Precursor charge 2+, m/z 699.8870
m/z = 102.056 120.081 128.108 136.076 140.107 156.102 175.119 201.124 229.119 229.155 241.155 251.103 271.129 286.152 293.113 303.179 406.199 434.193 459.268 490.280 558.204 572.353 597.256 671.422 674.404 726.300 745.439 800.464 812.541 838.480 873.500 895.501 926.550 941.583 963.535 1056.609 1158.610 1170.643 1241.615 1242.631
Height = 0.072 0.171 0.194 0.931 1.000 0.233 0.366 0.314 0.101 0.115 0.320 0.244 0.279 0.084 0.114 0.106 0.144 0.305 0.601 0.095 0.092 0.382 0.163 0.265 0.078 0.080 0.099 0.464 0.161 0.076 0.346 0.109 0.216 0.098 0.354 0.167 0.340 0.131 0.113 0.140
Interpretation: DLNDEINK(prop)LLR
Reliability: 0.35
Not ruled out: none of these (prob. 0.65)
Neutral mass: 1397.759 Da
Peak identities:
175.119: y1+ +R
812.541: y6+
941.583: y7+ +E
1056.609: y8+ +D
1170.643: y9+ +N
229.119: b2+ +DL
201.124: a2+
102.056: immonium E

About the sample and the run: The sample is from Homo sapiens. The sample: strain: U2OS; material: cells (histone gel bands from total extract). Digestion was done with trypsin. The fragmentation method was HCD, and the measurements were made on Q Exactive HF.